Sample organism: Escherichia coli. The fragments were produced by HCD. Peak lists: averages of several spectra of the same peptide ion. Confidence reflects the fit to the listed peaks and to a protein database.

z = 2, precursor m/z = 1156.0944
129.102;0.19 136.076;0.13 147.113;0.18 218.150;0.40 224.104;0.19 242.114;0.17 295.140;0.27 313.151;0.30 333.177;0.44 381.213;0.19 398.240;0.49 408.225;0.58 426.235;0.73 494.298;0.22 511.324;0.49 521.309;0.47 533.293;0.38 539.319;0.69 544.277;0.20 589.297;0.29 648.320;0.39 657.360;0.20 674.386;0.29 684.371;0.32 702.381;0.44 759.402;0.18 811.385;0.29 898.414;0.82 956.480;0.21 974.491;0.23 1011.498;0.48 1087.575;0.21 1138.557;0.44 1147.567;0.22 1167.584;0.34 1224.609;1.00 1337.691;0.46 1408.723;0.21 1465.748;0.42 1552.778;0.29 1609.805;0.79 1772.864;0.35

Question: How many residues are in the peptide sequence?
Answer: Length: 24 residues.

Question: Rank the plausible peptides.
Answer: GPSALLYGSGALGGVISYDTVDAK - 99%

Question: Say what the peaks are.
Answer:
129.102,y1-18
136.076,immonium Y
147.113,y1
218.150,y2
224.104,b3-18
242.114,b3
295.140,b4-18
313.151,b4
333.177,y3
398.240,a5
408.225,b5-18
426.235,b5
511.324,a6
521.309,b6-18
533.293,y5
539.319,b6
648.320,y6
674.386,a7
684.371,b7-18
702.381,b7
759.402,b8
811.385,y7
898.414,y8
956.480,b11-18
974.491,b11
1011.498,y9
1087.575,b12
1167.584,y11
1224.609,y12
1337.691,y13
1408.723,y14
1465.748,y15
1552.778,y16
1609.805,y17
1772.864,y18

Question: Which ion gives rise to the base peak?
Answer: The ion at m/z 1224.609 is y12, corresponding to the last 12 residues (GGVISYDTVDAK), charge 1+.